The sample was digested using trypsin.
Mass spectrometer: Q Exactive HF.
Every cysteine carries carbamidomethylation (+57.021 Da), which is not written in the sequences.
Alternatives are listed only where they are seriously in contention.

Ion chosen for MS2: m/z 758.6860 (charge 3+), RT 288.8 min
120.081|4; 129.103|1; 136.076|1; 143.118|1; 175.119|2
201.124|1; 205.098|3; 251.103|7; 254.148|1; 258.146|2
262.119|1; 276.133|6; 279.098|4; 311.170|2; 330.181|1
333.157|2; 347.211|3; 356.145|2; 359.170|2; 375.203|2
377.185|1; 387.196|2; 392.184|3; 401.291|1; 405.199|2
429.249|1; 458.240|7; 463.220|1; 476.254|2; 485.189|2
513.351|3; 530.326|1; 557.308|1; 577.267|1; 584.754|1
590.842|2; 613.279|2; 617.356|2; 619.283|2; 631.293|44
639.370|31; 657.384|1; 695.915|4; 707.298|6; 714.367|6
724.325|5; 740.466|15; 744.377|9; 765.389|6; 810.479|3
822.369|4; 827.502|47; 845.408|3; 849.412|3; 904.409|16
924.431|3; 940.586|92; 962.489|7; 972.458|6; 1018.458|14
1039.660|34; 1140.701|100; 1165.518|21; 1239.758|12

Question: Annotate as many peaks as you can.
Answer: 120.081: imm. F; 129.103: y1-H2O; 136.076: imm. Y; 251.103: a2; 258.146: y2-H2O; 279.098: b2; 333.157: int ANF; 356.145: int PEE; 392.184: b3; 405.199: y3; 463.220: b4; 485.189: int PEEE; 577.267: b5; 613.279: y5-H2O; 631.293: y5; 707.298: b6-NH3; 724.325: b6; 744.377: y6; 904.409: y7; 1018.458: y8; 1165.518: y9

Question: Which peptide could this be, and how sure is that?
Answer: DYLANFAQSVFNCLPEEEK
Confidence: 0.99

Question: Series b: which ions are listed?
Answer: b2, b3, b4, b5 and b6.

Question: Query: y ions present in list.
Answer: y3, y5, y6, y7, y8 and y9.

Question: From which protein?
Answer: phosphoglucomutase (alpha-D-glucose-1,6-bisphosphate-dependent) (BN1205_033350, A0A0F7USE7, Toxoplasma gondii), residues 60 to 78.